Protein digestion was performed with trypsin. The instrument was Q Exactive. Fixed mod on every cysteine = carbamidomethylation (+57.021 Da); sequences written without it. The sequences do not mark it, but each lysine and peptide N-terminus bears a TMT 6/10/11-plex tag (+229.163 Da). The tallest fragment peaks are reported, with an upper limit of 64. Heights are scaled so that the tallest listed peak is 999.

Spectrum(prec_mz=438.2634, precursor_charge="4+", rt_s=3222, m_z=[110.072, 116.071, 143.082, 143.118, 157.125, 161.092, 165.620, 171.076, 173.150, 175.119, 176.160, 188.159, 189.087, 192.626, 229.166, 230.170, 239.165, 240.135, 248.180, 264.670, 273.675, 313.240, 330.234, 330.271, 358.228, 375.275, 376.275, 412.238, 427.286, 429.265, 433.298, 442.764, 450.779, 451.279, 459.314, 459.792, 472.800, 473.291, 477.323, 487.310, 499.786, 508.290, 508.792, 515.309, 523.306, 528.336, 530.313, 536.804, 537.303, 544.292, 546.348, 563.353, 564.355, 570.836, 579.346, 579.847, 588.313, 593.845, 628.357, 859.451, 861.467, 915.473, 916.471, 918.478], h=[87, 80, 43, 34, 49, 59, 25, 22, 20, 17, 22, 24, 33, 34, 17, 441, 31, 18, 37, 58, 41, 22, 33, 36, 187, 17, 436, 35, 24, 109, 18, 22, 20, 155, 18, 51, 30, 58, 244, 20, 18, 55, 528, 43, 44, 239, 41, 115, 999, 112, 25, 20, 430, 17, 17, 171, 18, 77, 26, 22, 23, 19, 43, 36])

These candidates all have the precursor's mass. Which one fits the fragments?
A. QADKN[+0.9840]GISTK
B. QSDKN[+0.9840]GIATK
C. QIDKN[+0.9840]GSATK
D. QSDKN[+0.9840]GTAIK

Select A (QADKN[+0.9840]GISTK).

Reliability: confident
Fragment annotation: 537.303 is b6(2+); 508.792 is b5(2+); 230.170 is intact tag; 376.275 is y1; 564.355 is y3; 477.323 is y2; 358.228 is b1; 451.279 is b4(2+); 544.292 is b3; 429.265 is b2; 593.845 is b7(2+); 161.092 is int. ST-28; 473.291 is int. DK; 273.675 is y3-18(2+); 530.313 is int. KN[+0.9840]G; 412.238 is b2-17; 189.087 is int. ST; 330.234 is a1; 239.165 is y2(2+); 628.357 is b8-18(2+); 546.348 is y3-18; 442.764 is b4-17(2+); 171.076 is int. ST-18; 459.314 is y2-18; 499.786 is b5-18(2+)